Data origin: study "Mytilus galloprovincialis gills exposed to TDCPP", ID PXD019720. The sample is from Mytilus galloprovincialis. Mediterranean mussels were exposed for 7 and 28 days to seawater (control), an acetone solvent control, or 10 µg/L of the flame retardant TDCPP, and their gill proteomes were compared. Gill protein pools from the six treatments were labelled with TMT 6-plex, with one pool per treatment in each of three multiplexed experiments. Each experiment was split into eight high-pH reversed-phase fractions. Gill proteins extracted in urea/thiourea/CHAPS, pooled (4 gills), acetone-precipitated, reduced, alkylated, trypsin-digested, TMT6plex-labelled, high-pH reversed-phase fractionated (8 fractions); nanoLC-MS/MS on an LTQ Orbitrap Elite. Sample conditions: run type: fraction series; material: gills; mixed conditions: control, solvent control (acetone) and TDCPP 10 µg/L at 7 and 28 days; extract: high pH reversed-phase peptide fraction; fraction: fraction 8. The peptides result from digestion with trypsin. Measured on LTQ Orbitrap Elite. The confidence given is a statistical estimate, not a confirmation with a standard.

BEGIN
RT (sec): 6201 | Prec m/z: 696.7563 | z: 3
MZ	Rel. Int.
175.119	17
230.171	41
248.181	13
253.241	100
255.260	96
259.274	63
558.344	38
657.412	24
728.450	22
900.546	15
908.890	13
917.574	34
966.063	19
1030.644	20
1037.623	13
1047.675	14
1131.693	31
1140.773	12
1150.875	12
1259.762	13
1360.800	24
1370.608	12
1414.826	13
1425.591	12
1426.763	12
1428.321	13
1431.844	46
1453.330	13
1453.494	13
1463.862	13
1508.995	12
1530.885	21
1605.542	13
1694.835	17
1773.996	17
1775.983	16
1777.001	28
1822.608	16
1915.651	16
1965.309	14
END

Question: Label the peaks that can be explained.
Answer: 175.12 (y1); 230.17 (intact tag); 558.34 (b3); 657.41 (b4); 728.45 (b5); 900.55 (y6-NH3); 917.57 (y6); 1030.64 (y7); 1131.69 (y8); 1259.76 (y9); 1360.80 (y10); 1414.83 (y11-NH3); 1426.76 (b12-NH3); 1431.84 (y11)

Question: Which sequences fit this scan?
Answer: [Acetyl]-ASK[TMT6plex]VATQTISQGLK[TMT6plex]R
Reliability: secure, 99%

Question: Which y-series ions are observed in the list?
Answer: y1, y6, y7, y8, y9, y10 and y11.

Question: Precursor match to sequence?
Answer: The mass error is +0.1 ppm, as the calculated m/z is 696.7562.